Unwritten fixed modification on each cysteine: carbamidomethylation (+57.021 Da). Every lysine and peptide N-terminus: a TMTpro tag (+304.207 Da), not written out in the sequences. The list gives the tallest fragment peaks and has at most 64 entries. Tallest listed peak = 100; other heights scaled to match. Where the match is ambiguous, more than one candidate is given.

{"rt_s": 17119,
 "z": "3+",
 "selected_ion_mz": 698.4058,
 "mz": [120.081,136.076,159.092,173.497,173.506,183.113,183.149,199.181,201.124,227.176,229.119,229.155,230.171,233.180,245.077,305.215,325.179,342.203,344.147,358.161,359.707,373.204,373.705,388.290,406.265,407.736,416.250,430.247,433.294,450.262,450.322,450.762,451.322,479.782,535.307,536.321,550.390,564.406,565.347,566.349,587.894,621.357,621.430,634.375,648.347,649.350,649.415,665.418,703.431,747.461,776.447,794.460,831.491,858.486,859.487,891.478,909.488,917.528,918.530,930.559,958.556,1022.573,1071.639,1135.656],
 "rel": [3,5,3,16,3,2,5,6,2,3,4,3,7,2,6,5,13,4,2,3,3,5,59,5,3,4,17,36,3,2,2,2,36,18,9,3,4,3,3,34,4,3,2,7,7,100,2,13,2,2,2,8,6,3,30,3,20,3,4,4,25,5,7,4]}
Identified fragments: [(451.322, "y1 +K"), (566.349, "y2 +D"), (665.418, "y3 +V"), (794.460, "y4 +E"), (909.488, "y5 +D"), (1022.573, "y6 +I"), (1135.656, "y7 +L"), (406.265, "b1 +T"), (535.307, "b2 +E"), (649.350, "b3 +N"), (859.487, "b5 +PL"), (958.556, "b6 +V"), (1071.639, "b7 +L"), (776.447, "y4-H2O"), (891.478, "y5-H2O"), (621.357, "a3"), (831.491, "a5"), (930.559, "a6"), (199.181, "int(LI-CO)"), (201.124, "int(ID-CO)"), (227.176, "int(LI)"), (229.119, "int(ID)"), (245.077, "int(DE)"), (342.203, "int(LID)"), (344.147, "int(DEV)"), (358.161, "int(IDE)"), (305.215, "cleaved tag")]
Top hit: TENPLVLIDEVDK
How sure: 0.99
Theoretical neutral mass: 2092.1913 Da
Precursor error: +2.0 ppm
Explained intensity: 56%
Bond coverage: 11 of 12
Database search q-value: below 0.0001
Organism: Mus musculus
Neutral mass: 2092.196 Da

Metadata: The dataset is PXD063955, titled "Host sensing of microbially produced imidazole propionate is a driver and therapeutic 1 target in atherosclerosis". The sample originates from Mus musculus. The proteins had been digested by trypsin. How were the spectra acquired? On Orbitrap Fusion, using HCD.